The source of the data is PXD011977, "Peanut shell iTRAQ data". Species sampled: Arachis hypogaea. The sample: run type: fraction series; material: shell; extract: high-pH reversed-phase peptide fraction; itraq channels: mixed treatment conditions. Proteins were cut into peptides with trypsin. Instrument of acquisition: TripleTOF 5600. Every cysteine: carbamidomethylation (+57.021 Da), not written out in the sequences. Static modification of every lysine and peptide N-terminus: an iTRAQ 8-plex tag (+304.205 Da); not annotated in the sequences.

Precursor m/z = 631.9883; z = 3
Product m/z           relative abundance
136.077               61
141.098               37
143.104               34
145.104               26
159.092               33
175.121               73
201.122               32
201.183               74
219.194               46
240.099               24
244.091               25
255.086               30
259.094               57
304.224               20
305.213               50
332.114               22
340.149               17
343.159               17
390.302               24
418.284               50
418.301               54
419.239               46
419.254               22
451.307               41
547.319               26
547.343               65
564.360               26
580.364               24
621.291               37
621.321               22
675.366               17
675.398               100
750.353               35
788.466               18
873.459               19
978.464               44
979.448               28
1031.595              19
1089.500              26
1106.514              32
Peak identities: y1 175.121; cleaved tag 305.213; a1 390.302; b1 418.301; y3 419.239; b2 547.343; y5 621.291; b3 675.398; y6 750.353; y8 978.464; y9-NH3 1089.500; y9 1106.514
Proposed sequence: IEQIQDLESDMIR
Estimated confidence: high, 99%
Mods: only the fixed ones; Formula: C73[13C]7H136N21[15N]O28S; Calculated monoisotopic mass: 1892.9820 Da; Precursor error: -20.5 ppm; Share of listed intensity explained: 40%; Cleavages seen: 9 of 12; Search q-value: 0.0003; Observed mass: 1892.943 Da; Order taken from the database: D6-L7, S9-D10, M11-I12